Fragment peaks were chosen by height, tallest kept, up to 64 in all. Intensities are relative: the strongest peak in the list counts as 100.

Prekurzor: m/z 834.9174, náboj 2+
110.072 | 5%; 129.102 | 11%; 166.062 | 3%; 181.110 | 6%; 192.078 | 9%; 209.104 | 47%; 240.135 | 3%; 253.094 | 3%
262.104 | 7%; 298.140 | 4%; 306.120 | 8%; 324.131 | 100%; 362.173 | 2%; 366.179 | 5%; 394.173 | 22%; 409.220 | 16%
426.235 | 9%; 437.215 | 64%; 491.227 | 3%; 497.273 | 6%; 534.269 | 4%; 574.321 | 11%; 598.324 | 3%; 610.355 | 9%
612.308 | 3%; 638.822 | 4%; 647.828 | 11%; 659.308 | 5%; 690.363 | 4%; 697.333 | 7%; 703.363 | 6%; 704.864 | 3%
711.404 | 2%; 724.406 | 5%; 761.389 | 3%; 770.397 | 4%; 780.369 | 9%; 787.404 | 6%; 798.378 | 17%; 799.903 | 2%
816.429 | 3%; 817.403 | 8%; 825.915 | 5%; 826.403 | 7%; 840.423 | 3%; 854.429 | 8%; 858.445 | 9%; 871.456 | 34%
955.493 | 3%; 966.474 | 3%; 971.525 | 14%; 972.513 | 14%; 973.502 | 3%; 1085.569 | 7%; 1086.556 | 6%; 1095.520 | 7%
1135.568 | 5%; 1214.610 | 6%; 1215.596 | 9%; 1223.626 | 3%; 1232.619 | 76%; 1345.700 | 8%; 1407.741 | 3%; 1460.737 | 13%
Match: AHDLPYTPAEKALNE
Estimated confidence: secure
Modifications: none | Precursor error: +2.8 ppm | Intensity explained: 80% | Bond coverage: 12 of 14 | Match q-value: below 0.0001 | Protein match: Alanine dehydrogenase (ald, Q6LX40) | Location: 359-373 | Measured neutral mass: 1667.820 Da | Stretches of unproven order: A1-H2, P8-A9
Labelled peaks: 110.07 [H immonium], 181.11 [a2], 209.10 [b2], 253.09 [HD internal], 262.10 [y2], 298.14 [PAE internal], 306.12 [b3-H2O], 324.13 [b3], 362.17 [PYT internal], 366.18 [HDL internal], 409.22 [a4], 426.24 [PAEK internal], 437.22 [b4], 497.27 [PAEKA internal], 534.27 [b5], 574.32 [y5], 610.36 [PAEKAL internal], 612.31 [b11(2+)], 638.82 [b12-H2O(2+)], 647.83 [b12(2+)], 659.31 [PYTPAE internal], 697.33 [b6], 703.36 [y6], 761.39 [b14(2+)], 780.37 [b7-H2O], 798.38 [b7], 825.92 [p-H2O(2+)], 826.40 [p-NH3(2+)], 854.43 [y8-NH3], 871.46 [y8], 966.47 [b9], 972.51 [y9], 1095.52 [b10], 1135.57 [y10], 1214.61 [y11-H2O], 1215.60 [y11-NH3], 1232.62 [y11], 1345.70 [y12], 1407.74 [b13], 1460.74 [y13]

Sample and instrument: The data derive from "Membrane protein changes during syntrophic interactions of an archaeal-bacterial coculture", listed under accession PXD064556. Species in the dataset: Nitratidesulfovibrio vulgaris str. Hildenborough and Methanococcus maripaludis S2. Proteins were cut into peptides with trypsin. For these measurements the instrument was Orbitrap Exploris 480 and fragmentation was done by HCD.